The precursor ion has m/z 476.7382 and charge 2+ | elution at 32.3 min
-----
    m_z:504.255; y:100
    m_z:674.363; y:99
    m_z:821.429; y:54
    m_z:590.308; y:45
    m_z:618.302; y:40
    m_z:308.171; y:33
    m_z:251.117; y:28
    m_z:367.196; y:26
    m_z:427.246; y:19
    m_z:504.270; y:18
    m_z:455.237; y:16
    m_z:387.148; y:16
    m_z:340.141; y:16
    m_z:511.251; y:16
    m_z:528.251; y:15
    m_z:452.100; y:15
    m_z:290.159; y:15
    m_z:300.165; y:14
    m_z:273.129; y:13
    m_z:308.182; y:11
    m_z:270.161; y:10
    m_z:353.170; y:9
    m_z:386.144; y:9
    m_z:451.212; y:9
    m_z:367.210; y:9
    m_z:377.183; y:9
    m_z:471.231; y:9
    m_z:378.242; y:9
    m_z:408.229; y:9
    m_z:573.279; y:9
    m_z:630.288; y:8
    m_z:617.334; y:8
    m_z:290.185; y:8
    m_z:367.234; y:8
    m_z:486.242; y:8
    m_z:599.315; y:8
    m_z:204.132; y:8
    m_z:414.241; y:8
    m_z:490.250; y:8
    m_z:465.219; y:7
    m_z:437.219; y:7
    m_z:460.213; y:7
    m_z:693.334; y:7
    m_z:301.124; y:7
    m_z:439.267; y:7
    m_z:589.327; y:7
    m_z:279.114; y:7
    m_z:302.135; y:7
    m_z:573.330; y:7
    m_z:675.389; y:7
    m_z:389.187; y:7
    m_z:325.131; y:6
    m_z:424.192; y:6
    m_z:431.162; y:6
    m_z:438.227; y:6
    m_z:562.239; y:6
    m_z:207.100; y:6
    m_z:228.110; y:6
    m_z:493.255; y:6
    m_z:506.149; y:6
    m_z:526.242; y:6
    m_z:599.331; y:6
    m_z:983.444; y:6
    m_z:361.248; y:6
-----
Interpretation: MFGIHYGK
Confidence: very strong
PTMs: none
Monoisotopic mass: 951.4637 Da
Share of listed intensity explained: 42%
Bond coverage: 6 of 7
Order taken from the database: G7-K8
Assignments: 204.132 = y2; 251.117 = a2; 279.114 = b2; 308.171 = internal GIH; 367.196 = y3; 455.237 = internal FGIH; 471.231 = internal GIHY; 486.242 = y4-H2O; 504.255 = y4; 617.334 = y5; 674.363 = y6; 821.429 = y7

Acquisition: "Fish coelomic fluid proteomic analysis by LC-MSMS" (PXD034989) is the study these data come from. Peptides were generated by digestion with trypsin. The experiment used timsTOF Pro as its mass spectrometer.